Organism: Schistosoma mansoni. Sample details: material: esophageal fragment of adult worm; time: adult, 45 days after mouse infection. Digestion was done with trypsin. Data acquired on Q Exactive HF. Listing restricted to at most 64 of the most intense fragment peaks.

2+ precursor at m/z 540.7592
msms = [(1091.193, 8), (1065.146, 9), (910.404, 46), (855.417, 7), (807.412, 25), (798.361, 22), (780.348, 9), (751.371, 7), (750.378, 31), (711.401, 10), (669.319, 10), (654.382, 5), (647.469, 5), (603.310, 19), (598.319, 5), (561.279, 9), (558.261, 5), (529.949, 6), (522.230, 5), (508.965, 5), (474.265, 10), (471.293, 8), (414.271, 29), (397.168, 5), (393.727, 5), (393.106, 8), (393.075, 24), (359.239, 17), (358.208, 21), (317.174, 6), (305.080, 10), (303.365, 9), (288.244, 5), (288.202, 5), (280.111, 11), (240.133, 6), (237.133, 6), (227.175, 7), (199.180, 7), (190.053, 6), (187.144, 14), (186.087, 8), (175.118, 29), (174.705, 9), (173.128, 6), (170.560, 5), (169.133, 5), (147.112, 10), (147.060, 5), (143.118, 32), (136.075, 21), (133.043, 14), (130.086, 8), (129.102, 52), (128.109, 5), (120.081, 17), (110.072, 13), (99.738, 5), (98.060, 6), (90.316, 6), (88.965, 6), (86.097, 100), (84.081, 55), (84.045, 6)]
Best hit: AVC[+57.0215]FEDIAR - very high, 99%
Mods: carbamidomethylation on C3 | Elemental formula: C46H73N13O15S | Calculated monoisotopic mass: 1079.5070 Da | Backbone bonds with an ion: 6 of 8 | From protein: Alpha-MPP (A0A3Q0KJC3) | Location: 429-437
Peak labels:
mz,ion
86.097,imm. L/I
910.404,y7
143.118,a2
750.378,y6
175.118,y1
603.310,y5
359.239,y3
120.081,imm. F
133.043,imm. C(cam)
474.265,y4
84.045,imm. E-H2O
Likely co-fragmented peptide: SDKGPILLETETYR, charge 3, m/z 541.28; its peaks: b6 598.319, y5 669.319, b7 711.401, y6 798.361